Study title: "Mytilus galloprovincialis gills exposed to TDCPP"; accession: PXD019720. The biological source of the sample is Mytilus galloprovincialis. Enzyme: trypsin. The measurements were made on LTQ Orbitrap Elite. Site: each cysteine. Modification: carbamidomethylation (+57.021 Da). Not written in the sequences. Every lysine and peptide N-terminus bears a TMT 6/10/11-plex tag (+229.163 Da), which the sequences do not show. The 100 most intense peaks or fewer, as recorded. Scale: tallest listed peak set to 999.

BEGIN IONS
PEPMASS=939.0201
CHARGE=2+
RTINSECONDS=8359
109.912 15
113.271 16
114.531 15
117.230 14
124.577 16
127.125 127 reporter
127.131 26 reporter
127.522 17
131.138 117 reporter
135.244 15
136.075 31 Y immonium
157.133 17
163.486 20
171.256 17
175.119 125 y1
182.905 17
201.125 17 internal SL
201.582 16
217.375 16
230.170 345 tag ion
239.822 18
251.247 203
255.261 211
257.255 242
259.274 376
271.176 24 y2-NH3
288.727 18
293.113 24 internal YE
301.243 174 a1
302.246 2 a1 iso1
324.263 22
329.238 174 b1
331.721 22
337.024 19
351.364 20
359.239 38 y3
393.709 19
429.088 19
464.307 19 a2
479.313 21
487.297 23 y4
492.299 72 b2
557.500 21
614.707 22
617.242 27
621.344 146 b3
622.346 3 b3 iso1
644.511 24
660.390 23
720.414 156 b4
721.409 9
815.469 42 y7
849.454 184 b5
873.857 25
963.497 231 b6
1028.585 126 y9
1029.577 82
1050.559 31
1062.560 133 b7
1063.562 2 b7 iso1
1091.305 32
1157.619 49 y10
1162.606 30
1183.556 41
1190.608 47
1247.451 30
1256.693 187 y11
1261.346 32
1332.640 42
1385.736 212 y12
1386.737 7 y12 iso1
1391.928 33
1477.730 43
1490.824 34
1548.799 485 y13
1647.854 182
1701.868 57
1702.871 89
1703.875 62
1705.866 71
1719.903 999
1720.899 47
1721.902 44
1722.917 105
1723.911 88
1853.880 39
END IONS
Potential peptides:
1) VYEVENVQSLQAIR	almost certain
Formula: C80[13C]4H138N21[15N]O26
Theoretical neutral mass: 1876.0257 Da
Explained intensity: 46%
Cleavages seen: 10 of 13
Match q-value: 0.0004
Measured neutral mass: 1876.026 Da